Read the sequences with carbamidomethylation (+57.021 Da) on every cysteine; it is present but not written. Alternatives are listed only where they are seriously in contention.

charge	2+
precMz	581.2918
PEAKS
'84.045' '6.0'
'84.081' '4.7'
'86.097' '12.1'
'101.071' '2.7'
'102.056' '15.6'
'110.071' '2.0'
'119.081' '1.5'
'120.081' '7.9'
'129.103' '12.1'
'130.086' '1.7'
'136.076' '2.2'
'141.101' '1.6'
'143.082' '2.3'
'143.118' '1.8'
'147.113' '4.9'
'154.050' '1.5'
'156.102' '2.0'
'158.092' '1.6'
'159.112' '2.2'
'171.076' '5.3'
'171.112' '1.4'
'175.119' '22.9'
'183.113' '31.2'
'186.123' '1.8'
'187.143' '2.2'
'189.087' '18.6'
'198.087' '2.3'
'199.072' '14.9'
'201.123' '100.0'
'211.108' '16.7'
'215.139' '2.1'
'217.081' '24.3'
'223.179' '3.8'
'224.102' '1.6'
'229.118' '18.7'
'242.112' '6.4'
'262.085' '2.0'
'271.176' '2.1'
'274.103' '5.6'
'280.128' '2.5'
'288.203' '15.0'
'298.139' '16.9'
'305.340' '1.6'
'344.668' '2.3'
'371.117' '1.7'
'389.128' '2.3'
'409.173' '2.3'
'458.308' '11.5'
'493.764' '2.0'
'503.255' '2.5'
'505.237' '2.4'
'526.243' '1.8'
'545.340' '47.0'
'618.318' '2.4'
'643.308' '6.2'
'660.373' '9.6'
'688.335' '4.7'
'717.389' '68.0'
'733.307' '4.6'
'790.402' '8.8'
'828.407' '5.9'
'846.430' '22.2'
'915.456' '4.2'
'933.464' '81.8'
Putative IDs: {"EVSEGDSGILR": "near certain"}
Molecular formula: C47H80N14O20; Precursor error: +1.5 ppm; Bonds covered: 8 of 10; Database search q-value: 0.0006; Protein match: Tetratricopeptide SHNi-TPR domain-containing protein (BJF96_g7130, A0A2J8BY16); Residues: 260-270
Fragment annotation: 175.12 -> y1, 288.20 -> y2, 458.31 -> y4, 545.34 -> y5, 660.37 -> y6, 717.39 -> y7, 846.43 -> y8, 933.46 -> y9, 229.12 -> b2, 158.09 -> y1-NH3, 271.18 -> y2-NH3, 915.46 -> y9-H2O, 211.11 -> b2-H2O, 298.14 -> b3-H2O, 102.06 -> a1, 201.12 -> a2, 143.12 -> int. GI-CO, 171.11 -> int. GI, 189.09 -> int. SE-CO, 199.07 -> int. SE-H2O, 217.08 -> int. SE, 274.10 -> int. SEG, 389.13 -> int. SEGD, 84.05 -> immonium E-H2O, 86.10 -> immonium L/I

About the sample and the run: The sample was obtained from Verticillium dahliae JR2. Conditions of this sample: strain: JR2; material: mycelium; medium: simulated xylem medium; time: 2 days; extract: GFP pull-down eluate. Cleavage enzyme: trypsin. The spectra were recorded on Q Exactive HF. Charge deconvolution was applied to those fragments whose charge was readable.